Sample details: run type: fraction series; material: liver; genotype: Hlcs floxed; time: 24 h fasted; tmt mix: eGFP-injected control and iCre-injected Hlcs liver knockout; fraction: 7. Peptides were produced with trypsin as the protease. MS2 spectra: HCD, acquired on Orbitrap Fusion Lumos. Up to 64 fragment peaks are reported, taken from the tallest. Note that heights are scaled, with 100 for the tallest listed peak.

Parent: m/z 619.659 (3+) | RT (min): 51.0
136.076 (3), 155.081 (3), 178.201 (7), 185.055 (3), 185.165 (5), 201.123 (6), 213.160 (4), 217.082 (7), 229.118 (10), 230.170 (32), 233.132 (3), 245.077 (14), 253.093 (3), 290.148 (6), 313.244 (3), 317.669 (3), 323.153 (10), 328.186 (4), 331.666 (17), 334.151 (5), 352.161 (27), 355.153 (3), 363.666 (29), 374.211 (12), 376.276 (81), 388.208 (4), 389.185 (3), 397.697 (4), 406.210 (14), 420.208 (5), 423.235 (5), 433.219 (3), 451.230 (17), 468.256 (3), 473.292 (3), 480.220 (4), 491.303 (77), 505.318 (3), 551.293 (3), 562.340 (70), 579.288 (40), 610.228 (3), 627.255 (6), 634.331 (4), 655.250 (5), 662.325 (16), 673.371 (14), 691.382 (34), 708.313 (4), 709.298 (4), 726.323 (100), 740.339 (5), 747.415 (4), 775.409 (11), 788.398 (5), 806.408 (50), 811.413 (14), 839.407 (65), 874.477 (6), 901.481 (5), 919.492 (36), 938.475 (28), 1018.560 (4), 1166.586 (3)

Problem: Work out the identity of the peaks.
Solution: 376.276 y_1, 491.303 y_2, 562.340 y_3, 691.382 y_4, 806.408 y_5, 919.492 y_6, 1018.560 y_7, 352.161 b_3, 451.230 b_4, 579.288 b_5, 290.148 b_5²⁺, 726.323 b_6, 363.666 b_6²⁺, 839.407 b_7, 420.208 b_7²⁺, 938.475 b_8, 1166.586 b_10, 473.292 y_2-H2O, 673.371 y_4-H2O, 788.398 y_5-H2O, 901.481 y_6-H2O, 334.151 b_3-H2O, 433.219 b_4-H2O, 662.325 b_6-CH4SO, 708.313 b_6-H2O, 709.298 b_6-NH3, 355.153 b_6-NH3²⁺, 775.409 b_7-CH4SO, 874.477 b_8-CH4SO, 423.235 a_4, 551.293 a_5, 811.413 a_7, 185.165 int IV-CO, 201.123 int LD-CO, 213.160 int IV, 217.082 int DE-CO, 229.118 int LD, 245.077 int DE, 253.093 int DH, 328.186 int VLD, 389.185 int QM[Oxidation]I, 480.220 int DHVQ, 230.170 tag ion

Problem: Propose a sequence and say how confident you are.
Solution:
#1 VDHVQM[Oxidation]IVLDEADK[TMT6plex] (confidence 0.99)

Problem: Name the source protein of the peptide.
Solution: Probable ATP-dependent RNA helicase DDX6 (Ddx6, P54823), residues 237 to 250.

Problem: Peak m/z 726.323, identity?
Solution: m/z 726.323 is due to b_6, that is, the first 6 residues (VDHVQM), charge 1+.

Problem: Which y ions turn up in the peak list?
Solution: y1, y2, y3, y4, y5, y6 and y7.

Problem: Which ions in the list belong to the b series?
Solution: b3, b4, b5, b6, b7, b8 and b10.